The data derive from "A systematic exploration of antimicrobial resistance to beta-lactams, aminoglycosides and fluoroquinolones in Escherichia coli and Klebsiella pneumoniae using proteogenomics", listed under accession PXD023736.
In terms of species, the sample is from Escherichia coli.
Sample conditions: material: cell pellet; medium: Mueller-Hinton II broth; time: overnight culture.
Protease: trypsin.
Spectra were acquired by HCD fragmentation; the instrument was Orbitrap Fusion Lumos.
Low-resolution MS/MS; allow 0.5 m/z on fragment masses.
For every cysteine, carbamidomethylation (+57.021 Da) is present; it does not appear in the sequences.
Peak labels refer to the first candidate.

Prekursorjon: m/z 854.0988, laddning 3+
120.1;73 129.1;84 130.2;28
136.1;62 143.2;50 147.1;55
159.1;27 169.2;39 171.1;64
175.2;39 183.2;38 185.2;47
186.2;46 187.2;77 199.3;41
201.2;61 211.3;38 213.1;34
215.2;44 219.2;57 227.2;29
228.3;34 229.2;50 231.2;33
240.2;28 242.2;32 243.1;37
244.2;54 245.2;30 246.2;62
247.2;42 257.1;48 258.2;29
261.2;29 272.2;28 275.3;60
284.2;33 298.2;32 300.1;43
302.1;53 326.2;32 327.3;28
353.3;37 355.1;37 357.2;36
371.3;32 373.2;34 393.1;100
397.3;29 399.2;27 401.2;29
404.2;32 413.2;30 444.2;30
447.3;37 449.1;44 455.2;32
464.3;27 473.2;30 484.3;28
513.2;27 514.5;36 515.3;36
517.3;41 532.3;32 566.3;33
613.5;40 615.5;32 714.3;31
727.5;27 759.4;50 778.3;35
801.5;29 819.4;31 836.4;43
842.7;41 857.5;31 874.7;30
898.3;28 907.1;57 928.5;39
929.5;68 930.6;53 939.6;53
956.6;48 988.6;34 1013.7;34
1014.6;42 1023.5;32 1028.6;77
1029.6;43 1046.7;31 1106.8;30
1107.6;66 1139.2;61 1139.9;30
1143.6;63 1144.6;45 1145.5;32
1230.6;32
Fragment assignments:
147.1 → y1
275.3 → y3
404.2 → y4
517.3 → y5
759.4 → y7
1028.6 → y9
1230.6 → y11
874.7 → y15²⁺
988.6 → y17²⁺
1139.2 → y20²⁺
171.1 → b2
284.2 → b3
129.1 → y1-H2O
257.1 → y3-H2O
727.5 → y13-H2O²⁺
143.2 → a2
1143.6 → y10 or b20²⁺
1029.6 → y9 isotope
Candidate sequences:
* LGIGEDVEEM(+15.99)LQSDLRLELEGAK: 99%
Modified residues: oxidation on M10
Precursor mass error: +0.3 ppm
Taxon: Escherichia coli
Stretches of unproven order: L1-G2, G4-D6, V7-E8, E9-Q12, S13-D14, L15-R16, L17-E18, G21-A22